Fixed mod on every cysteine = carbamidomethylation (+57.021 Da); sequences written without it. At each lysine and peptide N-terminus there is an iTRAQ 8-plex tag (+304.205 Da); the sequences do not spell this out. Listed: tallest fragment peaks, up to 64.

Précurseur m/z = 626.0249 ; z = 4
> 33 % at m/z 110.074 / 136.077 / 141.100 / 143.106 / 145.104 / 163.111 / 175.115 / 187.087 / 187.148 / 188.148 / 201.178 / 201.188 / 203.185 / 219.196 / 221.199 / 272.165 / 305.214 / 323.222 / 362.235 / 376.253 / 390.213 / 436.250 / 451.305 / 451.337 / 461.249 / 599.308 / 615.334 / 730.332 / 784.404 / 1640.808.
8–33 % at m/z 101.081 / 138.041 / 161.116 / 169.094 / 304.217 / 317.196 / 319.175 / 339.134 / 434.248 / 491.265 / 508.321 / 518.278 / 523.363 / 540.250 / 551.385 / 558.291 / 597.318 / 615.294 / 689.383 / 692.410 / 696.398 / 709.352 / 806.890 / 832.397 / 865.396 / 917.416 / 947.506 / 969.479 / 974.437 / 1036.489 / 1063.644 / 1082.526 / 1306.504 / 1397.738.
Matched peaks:
319.175 y3 +GSR
390.213 y4 +A
461.249 y5 +A
558.291 y6 +P
436.250 b1 +M
599.308 b2 +Y
784.404 b4 +QG
969.479 b7 +AGG
597.318 y7-H2O
709.352 b3-H2O
136.077 imm Y
305.214 tag ion
Assignment: MYQGAGGEPGGSMDEDGPAAGSR - probable, 90%
Mass error: -7.9 ppm; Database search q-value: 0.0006; Protein: Heat shock cognate 70 kDa protein (Ahy_A03g016754, A0A445E487); Protein's organism: Arachis hypogaea; Observed mass: 2500.070 Da

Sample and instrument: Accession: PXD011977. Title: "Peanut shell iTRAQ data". Sample species: Arachis hypogaea. Recorded for this sample: run type: fraction series; material: shell; extract: high-pH reversed-phase peptide fraction; itraq channels: mixed treatment conditions. The digesting enzyme was trypsin. Measured on TripleTOF 5600.